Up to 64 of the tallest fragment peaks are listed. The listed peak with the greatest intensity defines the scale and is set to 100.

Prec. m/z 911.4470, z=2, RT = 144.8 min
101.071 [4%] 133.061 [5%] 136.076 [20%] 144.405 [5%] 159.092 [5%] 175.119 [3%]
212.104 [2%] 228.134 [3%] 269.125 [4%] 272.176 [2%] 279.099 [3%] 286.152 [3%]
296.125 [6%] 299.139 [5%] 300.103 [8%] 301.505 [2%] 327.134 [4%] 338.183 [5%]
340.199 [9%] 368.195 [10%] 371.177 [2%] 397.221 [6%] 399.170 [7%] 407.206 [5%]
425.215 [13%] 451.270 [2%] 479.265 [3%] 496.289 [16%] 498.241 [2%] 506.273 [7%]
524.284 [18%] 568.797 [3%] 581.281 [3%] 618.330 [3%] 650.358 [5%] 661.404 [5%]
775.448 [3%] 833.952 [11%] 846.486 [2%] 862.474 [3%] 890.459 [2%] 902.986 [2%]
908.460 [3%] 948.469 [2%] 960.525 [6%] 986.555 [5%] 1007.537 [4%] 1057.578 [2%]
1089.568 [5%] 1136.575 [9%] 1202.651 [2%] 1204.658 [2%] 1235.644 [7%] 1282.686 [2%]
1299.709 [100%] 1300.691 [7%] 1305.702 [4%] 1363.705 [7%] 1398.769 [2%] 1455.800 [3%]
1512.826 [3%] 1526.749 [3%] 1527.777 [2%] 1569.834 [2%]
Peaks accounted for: [(133.061, "y1 +N"), (296.125, "y2 +Y"), (908.460, "b7"), (1007.537, "b8 +V"), (1136.575, "b9 +E"), (568.797, "b9 2+"), (1235.644, "b10 +V"), (618.330, "b10 2+"), (1363.705, "b11 +Q"), (1526.749, "b12 +Y"), (279.099, "y2-NH3"), (524.284, "b4-NH3"), (890.459, "b7-H2O"), (272.176, "a2"), (101.071, "imm(Q)"), (136.076, "imm(Y)"), (159.092, "imm(W)")]
Call: WLQLTHEVEVQYYN
Est. probability: 0.99
PTMs: none | Formula: C85H120N20O25 | Calculated monoisotopic mass: 1820.8733 Da | Error: +3.3 ppm | Matched intensity: 25% | Cleavages seen: 7 of 13 | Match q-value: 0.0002 | Stretches of unproven order: W1-E7

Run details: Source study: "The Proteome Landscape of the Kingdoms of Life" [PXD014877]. A survey of the proteomes of about 100 taxonomically diverse organisms from all kingdoms of life (bacteria, archaea, protists, fungi, plants, animals), measured with one standardized workflow using a microstructured chromatography column. Eukaryotic digests were split into 8 high-pH reversed-phase fractions, while prokaryotes were measured as single runs. The data are used to compare proteome composition across species and to train peptide property prediction. Experimental condition: organism: Gallus gallus; fraction: high-pH fraction 7. Digestion was done with trypsin. Instrument: Q Exactive; fragmentation: HCD.